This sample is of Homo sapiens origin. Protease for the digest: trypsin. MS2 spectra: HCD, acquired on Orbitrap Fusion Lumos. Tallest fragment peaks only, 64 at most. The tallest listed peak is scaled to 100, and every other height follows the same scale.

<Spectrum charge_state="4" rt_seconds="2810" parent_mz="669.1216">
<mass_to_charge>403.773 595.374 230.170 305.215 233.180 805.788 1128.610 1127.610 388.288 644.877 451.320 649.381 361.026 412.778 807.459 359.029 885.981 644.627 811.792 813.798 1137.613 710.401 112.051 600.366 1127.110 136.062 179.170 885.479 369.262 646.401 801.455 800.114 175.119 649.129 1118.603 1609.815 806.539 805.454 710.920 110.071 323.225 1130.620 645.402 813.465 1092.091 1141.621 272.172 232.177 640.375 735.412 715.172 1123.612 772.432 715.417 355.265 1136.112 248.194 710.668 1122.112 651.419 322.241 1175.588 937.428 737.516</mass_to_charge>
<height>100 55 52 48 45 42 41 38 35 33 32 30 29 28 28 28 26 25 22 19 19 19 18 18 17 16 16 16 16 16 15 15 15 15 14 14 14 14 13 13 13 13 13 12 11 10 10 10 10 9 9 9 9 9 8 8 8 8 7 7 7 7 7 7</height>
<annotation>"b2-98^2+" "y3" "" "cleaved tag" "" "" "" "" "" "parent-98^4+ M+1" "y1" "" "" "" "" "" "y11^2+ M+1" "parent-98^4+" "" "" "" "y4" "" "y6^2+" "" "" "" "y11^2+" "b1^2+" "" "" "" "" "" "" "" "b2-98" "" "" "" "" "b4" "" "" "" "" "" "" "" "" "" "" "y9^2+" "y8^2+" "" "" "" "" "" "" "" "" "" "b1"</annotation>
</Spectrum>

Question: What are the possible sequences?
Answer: (+304.21)-K(+304.21)S(+79.97)PENTEGK(+304.21)DGSK(+304.21) (high, 99%)